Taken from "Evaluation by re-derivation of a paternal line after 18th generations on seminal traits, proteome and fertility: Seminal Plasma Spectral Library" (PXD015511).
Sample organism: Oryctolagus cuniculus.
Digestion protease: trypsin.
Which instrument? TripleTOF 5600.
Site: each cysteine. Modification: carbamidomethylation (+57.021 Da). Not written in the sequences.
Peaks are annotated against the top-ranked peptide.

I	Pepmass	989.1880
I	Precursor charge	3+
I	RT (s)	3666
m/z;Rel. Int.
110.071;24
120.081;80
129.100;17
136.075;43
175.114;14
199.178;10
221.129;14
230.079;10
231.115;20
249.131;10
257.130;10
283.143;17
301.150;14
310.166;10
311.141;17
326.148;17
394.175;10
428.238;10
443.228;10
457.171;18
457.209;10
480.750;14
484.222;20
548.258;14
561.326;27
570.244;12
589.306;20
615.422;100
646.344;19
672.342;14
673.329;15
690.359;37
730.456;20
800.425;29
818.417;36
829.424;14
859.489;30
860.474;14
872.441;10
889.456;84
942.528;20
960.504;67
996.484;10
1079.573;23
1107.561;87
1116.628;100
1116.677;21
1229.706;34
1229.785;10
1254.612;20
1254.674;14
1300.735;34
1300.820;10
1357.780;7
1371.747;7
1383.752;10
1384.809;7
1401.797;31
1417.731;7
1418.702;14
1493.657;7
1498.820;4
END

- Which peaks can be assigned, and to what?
  615.422 = y5; 730.456 = y6; 859.489 = y7; 1116.628 = y9; 1229.706 = y10; 1300.735 = y11; 1401.797 = y12; 589.306 = b5; 690.359 = b6; 818.417 = b7; 889.456 = b8; 960.504 = b9; 480.750 = b9^2+; 1107.561 = b10; 672.342 = b6-18; 673.329 = b6-17; 283.143 = int FY-28; 301.150 = int TQA; 311.141 = int FY; 110.071 = H immonium; 120.081 = F immonium; 136.075 = Y immonium

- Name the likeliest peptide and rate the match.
  [Gln->pyro-Glu]-QLVQHTQAAFFYFTAIKEEDTLLLR - near certain, 99%

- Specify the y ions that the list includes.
  y5, y6, y7, y9, y10, y11 and y12.

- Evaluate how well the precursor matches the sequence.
  m/z calculated: 989.1868. Resulting error: +1.2 ppm.